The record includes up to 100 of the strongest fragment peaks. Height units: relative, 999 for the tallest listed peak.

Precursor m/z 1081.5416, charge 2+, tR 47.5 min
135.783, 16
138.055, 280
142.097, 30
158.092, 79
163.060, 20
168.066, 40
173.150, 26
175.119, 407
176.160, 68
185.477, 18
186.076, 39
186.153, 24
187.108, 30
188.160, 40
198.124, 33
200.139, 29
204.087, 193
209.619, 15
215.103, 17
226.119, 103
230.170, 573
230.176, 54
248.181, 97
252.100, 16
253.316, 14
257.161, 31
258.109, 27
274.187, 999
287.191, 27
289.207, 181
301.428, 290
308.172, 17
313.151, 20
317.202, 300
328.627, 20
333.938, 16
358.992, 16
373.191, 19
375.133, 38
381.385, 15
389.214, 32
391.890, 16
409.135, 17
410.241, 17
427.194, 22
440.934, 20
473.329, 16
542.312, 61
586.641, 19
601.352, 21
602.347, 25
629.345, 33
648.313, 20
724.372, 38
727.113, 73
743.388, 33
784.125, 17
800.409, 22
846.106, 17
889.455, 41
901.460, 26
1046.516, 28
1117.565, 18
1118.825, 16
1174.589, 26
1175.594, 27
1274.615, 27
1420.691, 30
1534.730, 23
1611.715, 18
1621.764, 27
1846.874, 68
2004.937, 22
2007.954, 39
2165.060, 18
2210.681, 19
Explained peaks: y1 175.119; y2 274.187; y3 389.214; y5 648.313; y7 889.455; y9 1117.565; y10 1174.589; b1 317.202; b3 542.312; b4 629.345; b5 743.388; b6 800.409; b7 901.460; y1-NH3 158.092; y2-NH3 257.161; a1 289.207; a4 601.352; internal VD-CO 187.108; internal PQ-CO 198.124; internal VD 215.103; internal PQ 226.119; internal EQ 258.109; internal PQS 313.151; internal IC(+57.02)V 373.191; internal C(+57.02)VD 375.133; internal PQSN 427.194; cleaved tag 230.170; y10+i 1175.594
Best hit: (+229.16)-SPQSNGTSGVEQIC(+57.02)VDVR (secure, 99%)
Mods: a TMT 6/10/11-plex tag on the N-terminus and carbamidomethylation on C14 | Elemental formula: C85[13C]4H149N26[15N]O33S | Precursor mass error: +2.3 ppm | Explained intensity: 61% | Bonds covered: 13 of 17 | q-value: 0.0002 | Protein match: Neuronal membrane glycoprotein M6-b (Gpm6b, P35803) | Organism: Mus musculus | Precursor neutral mass: 2161.069 Da | Order not shown by the fragments: P2-Q3, V10-E11, Q12-I13, C14-V15

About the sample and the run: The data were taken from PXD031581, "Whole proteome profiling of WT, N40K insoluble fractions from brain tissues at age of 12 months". The sample was taken from Mus musculus. The sample: run type: fraction series; material: hippocampus; time: 12 months of age; extract: RIPA-insoluble fraction (8 M urea, 2% SDS); tmt mix: wild type and N40K transgenic; fraction: 28. Digestion protease: trypsin. Note that the data were acquired on Q Exactive HF with HCD fragmentation.